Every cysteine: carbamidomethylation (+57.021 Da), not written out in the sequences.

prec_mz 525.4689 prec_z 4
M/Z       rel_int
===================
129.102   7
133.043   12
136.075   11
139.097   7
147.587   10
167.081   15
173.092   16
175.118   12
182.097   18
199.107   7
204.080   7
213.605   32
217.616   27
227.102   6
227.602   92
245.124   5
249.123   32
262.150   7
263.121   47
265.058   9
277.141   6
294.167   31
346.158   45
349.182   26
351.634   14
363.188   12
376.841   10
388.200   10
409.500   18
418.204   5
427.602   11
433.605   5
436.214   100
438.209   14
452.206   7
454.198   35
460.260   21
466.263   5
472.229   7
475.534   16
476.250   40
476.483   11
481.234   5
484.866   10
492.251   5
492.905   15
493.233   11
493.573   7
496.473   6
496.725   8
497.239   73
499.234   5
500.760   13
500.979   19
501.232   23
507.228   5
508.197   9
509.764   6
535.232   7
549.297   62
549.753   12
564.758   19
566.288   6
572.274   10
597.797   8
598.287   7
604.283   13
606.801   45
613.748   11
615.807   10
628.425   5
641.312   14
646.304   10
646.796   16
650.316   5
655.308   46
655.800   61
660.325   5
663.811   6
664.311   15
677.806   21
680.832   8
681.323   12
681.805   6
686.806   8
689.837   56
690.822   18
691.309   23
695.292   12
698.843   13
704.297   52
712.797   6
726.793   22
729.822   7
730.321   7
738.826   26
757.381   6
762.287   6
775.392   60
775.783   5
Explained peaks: 175.118 [y1 +R] | 262.150 [y2 +S] | 349.182 [y3 +S] | 436.214 [y4 +S] | 549.297 [y5 +L] | 775.392 [y7 +PE] | 388.200 [y7(2+)] | 549.753 [y9(2+) +RS(+79.97)] | 294.167 [b2 +RH] | 147.587 [b2(2+)] | 454.198 [b3 +C] | 227.602 [b3(2+)] | 263.121 [b4(2+) +A] | 775.783 [b12(2+)] | 245.124 [y2-NH3] | 418.204 [y4-H2O] | 660.325 [y6-H2O] | 757.381 [y7-H2O] | 500.760 [y9-H3PO4(2+)] | 606.801 [y11-H3PO4(2+)] | 738.826 [y13-H3PO4(2+)] | 277.141 [b2-NH3] | 507.228 [b4-H2O] | 691.309 [b6-H3PO4] | 346.158 [b6-H3PO4(2+)] | 613.748 [b10-H3PO4(2+)] | 726.793 [b12-H3PO4(2+)] | 199.107 [int(PE-CO)] | 227.102 [int(PE)] | 265.058 [int(PS(+79.97))] | 762.287 [int(PDRS(+79.97)PE)] | 133.043 [imm C(cam)]
Best candidate: RHCAPS(+79.97)PDRS(+79.97)PELSSSR
P(correct): 99%
Next best: none
Modifications: phosphorylation on S6 and phosphorylation on S10; Bond coverage: 10 of 16; From protein: RNA-binding protein 15 (RBM15, Q96T37); Residues: 665-681; Taxon: Homo sapiens; Precursor neutral mass: 2097.846 Da

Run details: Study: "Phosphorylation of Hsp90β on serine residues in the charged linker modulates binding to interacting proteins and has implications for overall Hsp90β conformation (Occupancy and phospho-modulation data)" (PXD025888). The sample is from Homo sapiens. The data come from Orbitrap Fusion.